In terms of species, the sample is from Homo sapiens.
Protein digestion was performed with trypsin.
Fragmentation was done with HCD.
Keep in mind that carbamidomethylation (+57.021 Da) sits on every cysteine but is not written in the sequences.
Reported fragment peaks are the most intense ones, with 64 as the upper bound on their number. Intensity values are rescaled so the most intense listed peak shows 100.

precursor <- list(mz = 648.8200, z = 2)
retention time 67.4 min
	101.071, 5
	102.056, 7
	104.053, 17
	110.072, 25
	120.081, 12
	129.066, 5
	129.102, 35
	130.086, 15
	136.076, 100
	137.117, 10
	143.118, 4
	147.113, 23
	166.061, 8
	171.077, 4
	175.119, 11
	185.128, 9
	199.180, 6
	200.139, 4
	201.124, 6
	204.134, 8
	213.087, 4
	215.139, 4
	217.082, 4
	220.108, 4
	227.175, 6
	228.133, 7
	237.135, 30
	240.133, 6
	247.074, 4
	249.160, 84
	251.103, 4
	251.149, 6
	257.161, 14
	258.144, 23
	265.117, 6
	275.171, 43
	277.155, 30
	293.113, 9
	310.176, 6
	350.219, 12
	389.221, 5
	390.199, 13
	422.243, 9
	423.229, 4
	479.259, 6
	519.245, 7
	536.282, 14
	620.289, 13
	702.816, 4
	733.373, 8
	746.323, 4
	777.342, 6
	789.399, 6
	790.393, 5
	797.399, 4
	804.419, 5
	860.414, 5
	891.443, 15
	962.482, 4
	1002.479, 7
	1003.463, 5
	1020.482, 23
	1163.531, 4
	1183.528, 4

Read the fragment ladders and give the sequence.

The precursor is at m/z 648.8200, its charge is 2+, and its neutral mass is 1295.625 Da.

y ladder, starting at 19.018 for water plus a proton, read from the C-terminus:
y1 147.113: +128.095 = K
y2 275.171: +128.058 = Q
y3 390.199: +115.028 = perhaps D
y4 519.245: +129.046 = E
y5 620.289: +101.044 = T
y6 733.373: +113.084 = L/I
y8 891.443: +158.070 = a gap, perhaps A + S, or G + T
y9 1020.482: +129.039 = E
From the end of the y ladder to the whole peptide (MH+): 276.15 = a gap, perhaps L/I + Y

Partial sequence: [276.15 Da]E[158.070 Da]LTE[115.028 Da]QK. Each L may be isoleucine.

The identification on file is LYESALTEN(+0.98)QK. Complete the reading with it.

Gap 276.15 -> LY (276.147)
Gap 158.070 -> SA (158.069)
Gap 115.028 -> N(+0.98) (115.027)
Whole peptide: calculated 1295.625 Da, measured 1295.625.

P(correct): 99%
Annotated peaks:
147.113	y1+
275.171	y2+
390.199	y3+
519.245	y4+
620.289	y5+
733.373	y6+
891.443	y8+
1020.482	y9+
277.155	b2+
129.102	y1-H2O+
130.086	y1-NH3+
257.161	y2-H2O+
258.144	y2-NH3+
1002.479	y9-H2O+
1003.463	y9-NH3+
249.160	a2+
185.128	internal AL
215.139	internal LT
217.082	internal ES
265.117	internal YE-CO
293.113	internal YE
101.071	imm(Q)
102.056	imm(E)
136.076	imm(Y)